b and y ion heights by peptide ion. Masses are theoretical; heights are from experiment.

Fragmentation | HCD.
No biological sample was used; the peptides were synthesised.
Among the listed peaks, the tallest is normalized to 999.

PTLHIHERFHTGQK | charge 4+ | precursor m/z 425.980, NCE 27
147.113	146	y1
199.108	83	b2
225.129	42	b4(2+)
332.193	62	y3
350.200	21	b6(2+)
380.528	229	y9(3+)
418.223	166	y10(3+)
423.560	62	b10(3+)
433.241	83	y4
437.238	62	y7(2+)
449.251	229	b4
457.242	21	b11(3+)
463.909	603	y11(3+)
476.249	83	b12(3+)
501.604	395	y12(3+)
501.759	187	y8(2+)
518.936	104	b13(3+)
535.287	999	y13(3+)
570.299	562	y5
626.831	395	y10(2+)
634.836	62	b10(2+)
695.360	333	y11(2+)
713.871	42	b12(2+)

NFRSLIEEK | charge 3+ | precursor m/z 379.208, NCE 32
147.113	999	y1
209.614	36	b3(2+)
259.645	89	y4(2+)
276.155	678	y2
405.198	553	y3
418.220	250	b3
437.753	89	y7(2+)
505.252	196	b4
511.287	125	y8(2+)
518.282	589	y4
618.336	178	b5
631.366	36	y5

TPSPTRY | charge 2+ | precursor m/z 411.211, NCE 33
199.108	200	b2
268.645	230	y4(2+)
286.140	40	b3
312.161	30	y5(2+)
320.674	20	b6(2+)
338.182	40	y2
360.687	180	y6(2+)
439.230	120	y3
536.283	999	y4
623.315	929	y5
720.367	190	y6

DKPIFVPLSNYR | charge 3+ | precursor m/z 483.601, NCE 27
175.119	40	y1
244.129	20	b2
301.171	20	b5(2+)
338.182	20	y2
375.201	999	y6(2+)
399.231	30	b7(2+)
424.735	30	y7(2+)
452.225	40	y3
454.266	90	b4
539.257	480	y4
556.311	20	b10(2+)
601.334	569	b5
603.338	30	y10(2+)
652.341	230	y5
700.403	310	b6
749.394	949	y6
848.462	10	y7

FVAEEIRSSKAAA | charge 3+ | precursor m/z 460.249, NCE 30
161.092	70	y2
232.129	30	y3
247.144	120	b2
402.240	50	y8(2+)
466.762	50	y9(2+)
531.283	150	y10(2+)
566.801	999	y11(2+)
616.336	180	y12(2+)
690.389	20	y7
803.473	20	y8
932.516	30	y9
1061.559	10	y10

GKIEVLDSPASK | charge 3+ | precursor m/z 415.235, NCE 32
147.113	350	y1
186.124	370	b2
201.621	310	y4(2+)
214.629	20	b4(2+)
234.145	659	y2
245.137	20	y5(2+)
299.208	150	b3
305.182	300	y3
402.235	999	y4
428.250	390	b4
489.267	500	y5
527.319	659	b5
604.294	839	y6
640.403	30	b6
717.378	140	y7
755.430	60	b7

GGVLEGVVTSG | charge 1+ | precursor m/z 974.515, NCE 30
163.071	50	y2
214.119	460	b3
264.119	250	y3
327.203	380	b4
363.187	60	y4
456.245	330	b5
513.267	519	b6
519.277	40	y6
612.335	999	b7
711.404	230	b8
812.451	90	b9

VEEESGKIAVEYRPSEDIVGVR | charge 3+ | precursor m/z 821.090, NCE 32
175.119	300	y1
229.118	639	b2
331.209	40	y3
358.161	210	b3
487.203	60	b4
543.361	410	y5
645.844	649	y11(2+)
658.388	60	y6
710.365	190	y12(2+)
745.878	60	b13(2+)
759.352	40	b7
759.899	230	y13(2+)
795.418	989	y14(2+)
851.960	949	y15(2+)
872.436	70	b8
916.007	250	y16(2+)
943.473	50	b9
944.518	719	y17(2+)
959.955	50	b17(2+)
971.516	330	y9
988.034	999	y18(2+)
1052.555	539	y19(2+)
1117.077	619	y20(2+)
1181.598	170	y21(2+)

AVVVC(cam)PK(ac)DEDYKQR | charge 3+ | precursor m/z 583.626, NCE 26
171.113	230	b2
175.119	10	y1
270.181	160	b3
297.672	10	y4(2+)
303.178	10	y2
369.250	30	b4
419.706	10	y6(2+)
529.280	10	b5
562.273	30	y8(2+)
594.336	30	y4
610.799	789	y9(2+)
690.814	999	y10(2+)
709.363	10	y5
740.348	509	y11(2+)
789.883	609	y12(2+)
838.405	20	y6
839.417	20	y13(2+)
953.432	40	y7
1123.538	10	y8
1220.591	160	y9
1380.621	20	y10

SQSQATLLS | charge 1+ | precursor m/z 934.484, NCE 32
216.098	999	b2
219.134	70	y2
303.130	180	b3
431.188	180	b4
502.226	410	b5
603.273	220	b6
716.357	220	b7
829.441	90	b8